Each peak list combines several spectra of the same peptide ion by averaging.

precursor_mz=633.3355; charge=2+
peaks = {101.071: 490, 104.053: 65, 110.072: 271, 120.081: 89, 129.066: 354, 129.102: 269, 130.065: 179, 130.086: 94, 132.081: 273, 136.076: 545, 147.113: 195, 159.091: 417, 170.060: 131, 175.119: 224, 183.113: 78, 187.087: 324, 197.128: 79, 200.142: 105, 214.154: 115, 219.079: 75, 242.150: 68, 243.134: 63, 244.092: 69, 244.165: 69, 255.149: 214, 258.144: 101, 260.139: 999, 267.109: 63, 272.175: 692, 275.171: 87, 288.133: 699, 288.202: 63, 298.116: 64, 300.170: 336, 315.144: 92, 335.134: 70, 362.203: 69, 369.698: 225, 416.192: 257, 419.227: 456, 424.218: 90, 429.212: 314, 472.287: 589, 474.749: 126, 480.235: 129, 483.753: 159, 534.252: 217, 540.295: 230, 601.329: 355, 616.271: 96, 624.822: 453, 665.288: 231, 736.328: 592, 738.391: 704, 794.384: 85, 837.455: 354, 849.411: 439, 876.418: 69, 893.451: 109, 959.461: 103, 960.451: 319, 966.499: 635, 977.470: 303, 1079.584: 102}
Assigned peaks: y1 +R (175.119), y4 +PLS (472.287), y5 +E (601.329), y6 +H (738.391), y6^2 (369.698), y7 +V (837.455), y7^2 (419.227), y8 +E (966.499), y8^2 (483.753), y9 +L (1079.584), y9^2 (540.295), b2 +WL (300.170), b3 +E (429.212), b6 +VHE (794.384), y8-H2O^2 (474.749), a2 (272.175), prec-NH3^2 (624.822), LE internal (243.134), HE internal (267.109), imm H (110.072), imm W (159.091)
Leading candidate: WLEVHEPLSR
Estimated probability: 99%
Alternative assignments: none
Mods: none
Share of listed intensity explained: 43%
Protein: Probable L,D-transpeptidase ErfK/SrfK (erfK, P39176)
Location: 246-255
Residues whose order the peaks leave open: P7-S9

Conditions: Sampled organism(s): Escherichia coli. Fragmentation type: HCD.